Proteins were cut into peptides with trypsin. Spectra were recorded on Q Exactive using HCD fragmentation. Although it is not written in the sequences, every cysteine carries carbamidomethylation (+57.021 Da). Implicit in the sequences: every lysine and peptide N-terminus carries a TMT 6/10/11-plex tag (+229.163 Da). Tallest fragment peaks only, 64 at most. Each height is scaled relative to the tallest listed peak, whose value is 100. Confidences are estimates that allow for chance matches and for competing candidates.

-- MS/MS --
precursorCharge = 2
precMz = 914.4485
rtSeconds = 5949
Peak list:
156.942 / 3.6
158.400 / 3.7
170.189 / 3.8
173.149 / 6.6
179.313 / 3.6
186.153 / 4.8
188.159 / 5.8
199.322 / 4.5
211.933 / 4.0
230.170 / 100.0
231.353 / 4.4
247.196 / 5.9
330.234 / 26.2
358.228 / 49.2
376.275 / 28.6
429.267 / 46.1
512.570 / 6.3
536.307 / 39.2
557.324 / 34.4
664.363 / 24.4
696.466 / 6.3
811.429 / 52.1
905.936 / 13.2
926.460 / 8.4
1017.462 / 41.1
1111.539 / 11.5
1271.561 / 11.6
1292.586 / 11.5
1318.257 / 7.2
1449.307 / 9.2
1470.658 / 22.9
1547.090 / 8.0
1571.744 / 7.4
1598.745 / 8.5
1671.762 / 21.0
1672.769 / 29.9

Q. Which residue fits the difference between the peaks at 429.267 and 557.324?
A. It works out to 128.057, which fits glutamine (Q) (residue mass 128.059).

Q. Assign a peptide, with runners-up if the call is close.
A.
1. QAQCGQDFQCK - 99%

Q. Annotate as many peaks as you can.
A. 230.170 whole tag, 330.234 a1, 358.228 b1, 376.275 y1, 429.267 b2, 536.307 y2, 557.324 b3, 664.363 y3, 811.429 y4, 905.936 prec-NH3^2, 926.460 y5, 1017.462 b7, 1111.539 y7, 1271.561 y8, 1292.586 b9, 1470.658 y10